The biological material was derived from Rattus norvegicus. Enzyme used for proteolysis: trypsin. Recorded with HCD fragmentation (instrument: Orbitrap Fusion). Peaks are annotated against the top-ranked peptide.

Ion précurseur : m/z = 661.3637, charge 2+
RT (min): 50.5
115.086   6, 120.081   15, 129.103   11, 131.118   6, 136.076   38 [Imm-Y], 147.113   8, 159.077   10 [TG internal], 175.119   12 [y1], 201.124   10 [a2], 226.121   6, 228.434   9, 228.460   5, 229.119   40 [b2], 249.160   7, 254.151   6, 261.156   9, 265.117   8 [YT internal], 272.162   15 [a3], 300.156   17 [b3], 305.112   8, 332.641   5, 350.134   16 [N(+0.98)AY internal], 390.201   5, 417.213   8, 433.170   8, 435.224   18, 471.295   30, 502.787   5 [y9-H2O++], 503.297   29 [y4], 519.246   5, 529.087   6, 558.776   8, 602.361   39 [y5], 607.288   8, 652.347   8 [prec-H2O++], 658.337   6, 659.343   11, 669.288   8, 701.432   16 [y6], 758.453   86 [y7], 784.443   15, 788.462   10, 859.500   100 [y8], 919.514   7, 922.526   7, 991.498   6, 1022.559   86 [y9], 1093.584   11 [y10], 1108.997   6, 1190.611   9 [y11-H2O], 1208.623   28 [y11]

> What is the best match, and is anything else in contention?
LN(+0.98)AYTGVVSLQR
Reliability: 90%

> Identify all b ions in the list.
b2 and b3.

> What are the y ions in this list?
y1, y4, y5, y6, y7, y8, y9, y10 and y11.

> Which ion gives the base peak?
m/z 859.500 is due to y8, that is, the last 8 residues (TGVVSLQR), charge 1+.

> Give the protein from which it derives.
Fibulin-2 (Fbln2, G3V6X1), residues 1173 to 1184.